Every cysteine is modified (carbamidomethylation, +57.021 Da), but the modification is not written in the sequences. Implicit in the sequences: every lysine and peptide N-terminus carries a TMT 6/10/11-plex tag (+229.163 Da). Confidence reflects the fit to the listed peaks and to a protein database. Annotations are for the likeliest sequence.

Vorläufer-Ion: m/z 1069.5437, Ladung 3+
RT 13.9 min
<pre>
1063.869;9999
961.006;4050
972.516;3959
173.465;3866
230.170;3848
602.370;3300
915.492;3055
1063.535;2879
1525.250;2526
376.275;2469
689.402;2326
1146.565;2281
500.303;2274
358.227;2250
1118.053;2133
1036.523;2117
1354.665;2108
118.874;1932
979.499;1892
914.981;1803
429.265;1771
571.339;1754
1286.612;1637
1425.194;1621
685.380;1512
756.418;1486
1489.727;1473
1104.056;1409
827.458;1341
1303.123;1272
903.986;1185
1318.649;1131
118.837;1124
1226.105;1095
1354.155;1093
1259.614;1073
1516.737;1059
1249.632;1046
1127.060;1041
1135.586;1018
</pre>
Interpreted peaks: {"y1 +K": 376.275, "y3 +PE": 602.370, "y4 +S": 689.402, "y6 +PE": 915.492, "y7 +G": 972.516, "y8 +Y": 1135.586, "y9 +N": 1249.632, "y12 2+ +AKE": 903.986, "y13 2+ +N": 961.006, "y18 2+": 1226.105, "y20 2+ +NA": 1318.649, "y21 2+ +A": 1354.155, "y23 2+ +AA": 1425.194, "b1 +Q": 358.227, "b2 +A": 429.265, "b3 +A": 500.303, "b4 +A": 571.339, "b5 +N": 685.380, "b6 +A": 756.418, "b7 +A": 827.458, "b11": 1286.612, "b14 2+ +NAK": 914.981, "b15 2+ +E": 979.499, "b16 2+ +N": 1036.523, "b17 2+ +Y": 1118.053, "b18 2+ +G": 1146.565, "b20 2+ +PE": 1259.614, "b21 2+ +S": 1303.123, "p-H2O 3+": 1063.535, "p-NH3 3+": 1063.869, "intact tag": 230.170, "y21 2+ isotope": 1354.665}
Proposed peptide: QAAANAAQSEDNAKENYGPESPEK - secure
PTMs: only the fixed ones | Chemical formula: C127[13C]12H219N34[15N]3O49 | Calculated monoisotopic mass: 3205.6096 Da | Matched intensity: 83% | Bond coverage: 17 of 23 | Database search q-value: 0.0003 | Source protein: Probable aspartate--tRNA ligase, cytoplasmic (CTHT_0014660, G0S1S7) | Position in protein: 78-101 | Species: Chaetomium thermophilum | Neutral mass: 3205.609 Da

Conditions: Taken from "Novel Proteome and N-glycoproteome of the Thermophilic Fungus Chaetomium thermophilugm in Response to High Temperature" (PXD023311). The sample analysed here came from Thermochaetoides thermophila. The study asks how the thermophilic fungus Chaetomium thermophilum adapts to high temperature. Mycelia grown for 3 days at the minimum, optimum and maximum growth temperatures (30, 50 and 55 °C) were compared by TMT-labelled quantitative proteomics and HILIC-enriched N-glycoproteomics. Conditions of this sample: strain: CGMCC 3.17990; material: mycelium; medium: CCM medium; time: 3 days growth; temperature: 30, 50 and 55 °C mixed in one TMT set; fraction: 4. Cleaved with trypsin. Note that the data were acquired on Q Exactive Plus with HCD fragmentation.